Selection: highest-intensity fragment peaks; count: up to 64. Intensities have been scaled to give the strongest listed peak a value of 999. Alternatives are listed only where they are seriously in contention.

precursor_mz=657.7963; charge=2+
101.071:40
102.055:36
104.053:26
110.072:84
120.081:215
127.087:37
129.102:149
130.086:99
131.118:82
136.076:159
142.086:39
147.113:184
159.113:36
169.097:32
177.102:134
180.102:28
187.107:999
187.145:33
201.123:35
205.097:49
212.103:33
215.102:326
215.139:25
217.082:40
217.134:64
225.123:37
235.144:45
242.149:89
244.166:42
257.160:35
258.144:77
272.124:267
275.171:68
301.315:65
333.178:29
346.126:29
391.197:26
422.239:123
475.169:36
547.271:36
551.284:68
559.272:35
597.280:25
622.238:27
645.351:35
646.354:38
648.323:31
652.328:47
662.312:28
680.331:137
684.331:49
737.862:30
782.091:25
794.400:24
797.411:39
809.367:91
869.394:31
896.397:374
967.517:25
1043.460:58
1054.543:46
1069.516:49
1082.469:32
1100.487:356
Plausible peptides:
1) DVGFSEEEFQK (very high, 99%)
Chemical formula: C58H83N13O22 | Monoisotopic mass: 1313.5776 Da | Error: +0.4 ppm | Cleavages seen: 8 of 10 | Protein match: RILP-like protein 1 (Rilpl1, Q9JJC6) | Position in protein: 141-151
Identified fragments: 187.11 a2; 896.40 y7; 1100.49 y9; 215.10 b2; 272.12 b3; 120.08 immonium F; 147.11 y1; 129.10 y1-H2O; 177.10 internal-GF-CO; 422.24 y3; 130.09 y1-NH3; 809.37 y6; 258.14 y2-NH3; 551.28 y4; 275.17 y2; 1043.46 y8; 205.10 internal-GF; 217.08 internal-SE; 101.07 immonium Q; 475.17 internal-SEEE; 102.06 immonium E; 257.16 y2-H2O; 1082.47 y9-H2O; 346.13 internal-SEE; 662.31 y5-H2O; 391.20 internal-VGFS

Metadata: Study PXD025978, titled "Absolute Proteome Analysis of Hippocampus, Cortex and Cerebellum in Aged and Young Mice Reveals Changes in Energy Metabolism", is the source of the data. The sample was obtained from Mus musculus. The sample: strain: C57BL/10J; extract: SDS lysate, MED FASP LysC and trypsin digest. The protease here was trypsin. Instrument used: Q Exactive HF. Fragmentation used: HCD.